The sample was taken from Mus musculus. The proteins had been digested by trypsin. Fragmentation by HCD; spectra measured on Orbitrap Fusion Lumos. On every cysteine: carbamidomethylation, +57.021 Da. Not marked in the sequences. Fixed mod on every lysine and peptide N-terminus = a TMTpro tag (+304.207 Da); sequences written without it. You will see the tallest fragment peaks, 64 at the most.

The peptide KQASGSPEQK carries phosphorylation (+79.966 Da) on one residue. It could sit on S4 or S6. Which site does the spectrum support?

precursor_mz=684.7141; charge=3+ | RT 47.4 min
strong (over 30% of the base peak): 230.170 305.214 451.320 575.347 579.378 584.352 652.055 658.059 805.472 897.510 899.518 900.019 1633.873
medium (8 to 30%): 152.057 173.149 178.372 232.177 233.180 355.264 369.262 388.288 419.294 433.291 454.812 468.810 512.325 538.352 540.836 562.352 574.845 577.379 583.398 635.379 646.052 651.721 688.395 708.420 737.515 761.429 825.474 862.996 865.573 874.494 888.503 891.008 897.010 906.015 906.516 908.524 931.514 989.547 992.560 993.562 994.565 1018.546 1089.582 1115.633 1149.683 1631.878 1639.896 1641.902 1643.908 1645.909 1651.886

The site turns out to be S6: KQASGS[Phospho]PEQK. b4++ at 512.325 and b5++ at 540.836 will fit S6 but will not fit S4.

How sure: 99%
Fragment matches:
- 575.347: b6-H3PO4++
- 805.472: y4
- 652.055: parent-H3PO4+++
- 451.320: y1
- 305.214: tag ion
- 579.378: y2
- 369.262: b1++
- 737.515: b1
- 512.325: b4++
- 433.291: b2++
- 468.810: b3++
- 931.514: y6-H3PO4
- 1149.683: b6-H3PO4
- 1018.546: y7-H3PO4
- 688.395: b8-H3PO4++
- 540.836: b5++
- 562.352: y2-NH3
- 1089.582: y8-H3PO4
- 874.494: y5-H3PO4
- 865.573: b2
- 708.420: y3